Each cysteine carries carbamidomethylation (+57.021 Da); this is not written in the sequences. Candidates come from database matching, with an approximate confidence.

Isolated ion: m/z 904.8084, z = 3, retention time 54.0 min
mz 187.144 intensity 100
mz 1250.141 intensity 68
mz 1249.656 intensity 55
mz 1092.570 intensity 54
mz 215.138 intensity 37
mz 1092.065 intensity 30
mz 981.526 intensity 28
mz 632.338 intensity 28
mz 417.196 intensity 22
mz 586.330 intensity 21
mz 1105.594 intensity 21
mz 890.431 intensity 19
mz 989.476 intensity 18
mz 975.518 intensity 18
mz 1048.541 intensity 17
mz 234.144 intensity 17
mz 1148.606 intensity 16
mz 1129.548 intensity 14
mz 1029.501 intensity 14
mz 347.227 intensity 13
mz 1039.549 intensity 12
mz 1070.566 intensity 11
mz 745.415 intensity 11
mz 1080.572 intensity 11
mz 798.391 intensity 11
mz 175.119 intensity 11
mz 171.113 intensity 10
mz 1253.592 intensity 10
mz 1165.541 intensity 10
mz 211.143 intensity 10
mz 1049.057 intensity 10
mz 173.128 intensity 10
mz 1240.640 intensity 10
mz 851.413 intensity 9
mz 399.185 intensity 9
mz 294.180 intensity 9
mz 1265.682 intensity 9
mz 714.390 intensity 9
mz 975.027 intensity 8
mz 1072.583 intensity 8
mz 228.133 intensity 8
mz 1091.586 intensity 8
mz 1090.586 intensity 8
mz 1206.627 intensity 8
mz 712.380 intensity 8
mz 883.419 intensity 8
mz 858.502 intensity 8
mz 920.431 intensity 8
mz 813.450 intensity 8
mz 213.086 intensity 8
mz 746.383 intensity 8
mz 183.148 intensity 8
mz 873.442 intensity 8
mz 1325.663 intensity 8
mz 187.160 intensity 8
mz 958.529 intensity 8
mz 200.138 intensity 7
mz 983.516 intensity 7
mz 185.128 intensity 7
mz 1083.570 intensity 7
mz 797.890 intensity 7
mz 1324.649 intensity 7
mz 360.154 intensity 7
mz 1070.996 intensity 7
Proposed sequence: TISDISFEVDRLAGQVSAFETVISK
Est. probability: 0.90
Theoretical neutral mass: 2711.4018 Da
Precursor error: +0.6 ppm
Intensity explained: 49%
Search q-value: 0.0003
Measured neutral mass: 2711.403 Da
Order not shown by the fragments: T1-I2, S3-D4, E8-A13, G14-Q15, S17-V22, S24-K25
Assigned peaks:
y2	234.144
y3	347.227
y9	981.526
y10	1080.572
y12	1265.682
y18^2	975.027
y19^2	1048.541
y20^2	1092.065
y21^2	1148.606
y23^2	1249.656
b2	215.138
b4	417.196
y19-18^2	1039.549
y20-17^2	1083.570
y23-18^2	1240.640
b4-18	399.185
b7-18	746.383
a2	187.144
internal LA	185.128
internal QV-28	200.138
internal QV	228.133
y20^2 13C	1092.570

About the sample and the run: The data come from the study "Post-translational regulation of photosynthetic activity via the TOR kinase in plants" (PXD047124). Organism(s): Nicotiana benthamiana. Conditions of this sample: material: leaf; treatment: vehicle (DMSO). The digestion used trypsin. Data were collected with HCD fragmentation on Q Exactive.